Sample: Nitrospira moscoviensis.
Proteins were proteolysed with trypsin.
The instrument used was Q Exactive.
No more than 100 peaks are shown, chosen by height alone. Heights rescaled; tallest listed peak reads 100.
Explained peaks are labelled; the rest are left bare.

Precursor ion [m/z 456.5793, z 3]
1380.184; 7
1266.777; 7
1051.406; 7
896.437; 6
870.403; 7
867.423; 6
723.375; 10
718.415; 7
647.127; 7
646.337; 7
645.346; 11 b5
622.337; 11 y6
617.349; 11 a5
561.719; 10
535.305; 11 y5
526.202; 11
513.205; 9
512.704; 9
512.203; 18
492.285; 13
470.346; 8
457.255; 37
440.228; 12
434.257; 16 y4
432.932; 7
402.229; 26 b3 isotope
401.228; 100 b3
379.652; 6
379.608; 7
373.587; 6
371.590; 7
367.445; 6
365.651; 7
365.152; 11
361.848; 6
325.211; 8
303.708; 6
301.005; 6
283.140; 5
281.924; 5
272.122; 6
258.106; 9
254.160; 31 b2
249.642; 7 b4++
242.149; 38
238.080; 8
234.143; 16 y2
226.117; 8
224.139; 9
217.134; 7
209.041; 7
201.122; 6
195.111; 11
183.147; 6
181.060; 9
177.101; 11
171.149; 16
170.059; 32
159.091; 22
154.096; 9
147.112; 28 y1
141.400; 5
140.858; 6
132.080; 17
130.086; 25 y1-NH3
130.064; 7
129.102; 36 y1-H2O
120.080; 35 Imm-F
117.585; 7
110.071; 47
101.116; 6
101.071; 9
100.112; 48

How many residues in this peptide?
Residues: 12.

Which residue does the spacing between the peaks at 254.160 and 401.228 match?
Observed difference: 147.068. Matching residue: phenylalanine (F). Residue mass: 147.068.

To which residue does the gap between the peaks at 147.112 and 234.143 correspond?
gap=87.031; residue=serine (S); residue mass=87.032

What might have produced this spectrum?
RPFPFTSTSLSK
Probability: 99%
Could also be: none found

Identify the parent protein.
Putative NAD-dependent epimerase/dehydratase (NITMOv2_3486, A0A0K2GFZ6), residues 278 to 289.